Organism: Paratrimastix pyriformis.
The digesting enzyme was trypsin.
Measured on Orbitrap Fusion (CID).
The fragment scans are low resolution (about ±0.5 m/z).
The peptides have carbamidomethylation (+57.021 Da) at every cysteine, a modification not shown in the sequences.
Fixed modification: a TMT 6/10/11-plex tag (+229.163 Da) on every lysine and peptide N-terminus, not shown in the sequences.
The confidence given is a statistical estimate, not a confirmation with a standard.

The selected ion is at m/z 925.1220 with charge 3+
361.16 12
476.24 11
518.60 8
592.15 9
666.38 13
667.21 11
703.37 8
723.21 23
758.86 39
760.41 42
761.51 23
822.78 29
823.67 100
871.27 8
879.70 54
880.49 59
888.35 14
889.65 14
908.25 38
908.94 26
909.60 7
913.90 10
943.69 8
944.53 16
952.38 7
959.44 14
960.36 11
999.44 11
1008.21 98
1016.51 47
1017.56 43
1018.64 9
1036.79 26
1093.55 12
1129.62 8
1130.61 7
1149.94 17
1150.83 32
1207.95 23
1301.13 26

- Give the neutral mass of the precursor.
  The value is 2772.344 Da, the product of (m/z − 1.00728) and 3.

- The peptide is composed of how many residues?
  It has 23 residues.

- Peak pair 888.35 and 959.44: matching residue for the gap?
  It works out to 71.09, which fits alanine (A) (residue mass 71.04).

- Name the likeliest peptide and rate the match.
  EPDHLMTFMLAELGAQGNLDGER - very strong

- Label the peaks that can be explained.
  y3 = 361.16, y4 = 476.24, y6 = 703.37, y7 = 760.41, y8 = 888.35, y9 = 959.44, y10 = 1016.51, y11 = 1129.62, y22^2+ = 1207.95, b6 = 952.38, b9^2+ = 666.38, b11^2+ = 758.86, b12^2+ = 822.78, b13^2+ = 879.70, b14^2+ = 908.25, b15^2+ = 943.69, b19^2+ = 1149.94, y10-17 = 999.44, y7 13C = 761.51

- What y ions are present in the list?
  y3, y4, y6, y7, y8, y9, y10, y11 and y22.